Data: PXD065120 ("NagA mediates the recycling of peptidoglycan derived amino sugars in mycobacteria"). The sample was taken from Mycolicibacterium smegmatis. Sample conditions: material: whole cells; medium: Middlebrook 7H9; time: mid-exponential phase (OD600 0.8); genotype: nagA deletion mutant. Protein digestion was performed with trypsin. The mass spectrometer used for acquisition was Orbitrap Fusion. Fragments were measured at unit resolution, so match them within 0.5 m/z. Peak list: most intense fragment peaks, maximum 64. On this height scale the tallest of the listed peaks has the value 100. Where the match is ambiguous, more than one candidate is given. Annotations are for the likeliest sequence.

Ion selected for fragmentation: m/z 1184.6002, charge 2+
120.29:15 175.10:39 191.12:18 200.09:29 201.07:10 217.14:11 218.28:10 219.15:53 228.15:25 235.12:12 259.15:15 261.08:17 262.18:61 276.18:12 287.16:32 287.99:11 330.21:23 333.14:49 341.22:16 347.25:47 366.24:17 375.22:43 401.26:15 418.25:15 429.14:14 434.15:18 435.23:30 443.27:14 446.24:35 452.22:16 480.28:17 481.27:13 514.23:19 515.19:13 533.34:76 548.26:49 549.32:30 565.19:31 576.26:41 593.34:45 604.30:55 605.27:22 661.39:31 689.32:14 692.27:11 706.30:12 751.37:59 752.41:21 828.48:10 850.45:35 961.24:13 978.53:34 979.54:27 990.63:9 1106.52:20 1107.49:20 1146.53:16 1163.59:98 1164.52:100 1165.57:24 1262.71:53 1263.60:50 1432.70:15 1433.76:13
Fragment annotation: y1 175.10; a2 191.12; b2 219.15; y2-NH3 259.15; y2 276.18; y3-NH3 330.21; y3 347.25; b3 366.24; a4 452.22; b4 480.28; y5 533.34; b5-NH3 576.26; b5 593.34; y6 604.30; y6 M+1 605.27; b6-NH3 689.32; b6 706.30; y7 751.37; y7 M+1 752.41; y8 850.45; y9 978.53; y10 or b10 1106.52; y11-NH3 1146.53; y11 1163.59; y12 1262.71; y12 M+1 1263.60; y14 1432.70; y14 M+1 1433.76
ID: FAFNLIDDGLVGQQVFAGEATR (prob. 99%)
Formula: C107H162N28O33
Precursor mass error: -0.0 ppm
Intensity explained: 51%
Backbone bonds with an ion: 16 of 21
Protein: 1,4-dihydroxy-2-naphthoyl-CoA synthase (menB, A0QRD3)
Position in protein: 258-279
Protein's organism: Mycolicibacterium smegmatis
Measured neutral mass: 2367.186 Da